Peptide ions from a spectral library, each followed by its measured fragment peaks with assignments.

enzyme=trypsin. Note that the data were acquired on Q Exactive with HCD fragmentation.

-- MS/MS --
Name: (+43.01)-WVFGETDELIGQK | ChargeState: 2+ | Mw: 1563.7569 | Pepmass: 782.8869
110.0717 505
120.0811 6249 <immonium F>
129.1025 1099 <y1-H2O+>
130.0654 669
130.0865 654 <y1-NH3+>
132.0810 392
136.0759 884
147.1129 1388 <y1+>
159.0918 3152 <immonium W>
163.0867 1216
169.0761 460
170.0602 525
177.1024 367 <int FG-CO>
185.0711 377
185.1650 350
186.0874 856 <int GQ>
187.0720 355 <int GE>
187.0867 9232
191.0817 1008
201.1235 509
202.0978 1669 <a1+>
205.0974 1354 <int FG>
212.1032 609
219.1495 657
230.0926 9999 <b1+>
241.1336 544
243.1088 669
245.0773 369 <int DE>
248.1031 2499
258.1451 468 <y2-NH3+>
258.1601 1476
272.1730 369
286.1546 442
299.1715 598 <int IGQ>
307.1436 2466
314.1462 641
319.1403 1084
320.1246 1514
329.1611 3156 <b2+>
332.1930 2861 <y3+>
334.1397 478 <int FGE>
346.1247 441 <int ETD>
358.1604 381 <int DEL>
382.2085 501
390.1774 589
406.2121 871
428.2509 375 <y4-NH3+>
433.1830 799
445.2770 1532 <y4+>
459.2082 353 <int TDEL>
461.2148 1125
477.2502 777
487.1938 492
504.2207 3925
558.3616 478 <y5+>
677.3644 624
687.4039 449 <y6+>
802.4301 369 <y7+>
833.4558 898
903.4792 590 <y8+>
946.5385 823
1089.5416 933 <y10+>
1167.6248 420
1236.6124 814 <y11+>
P(correct): 0.85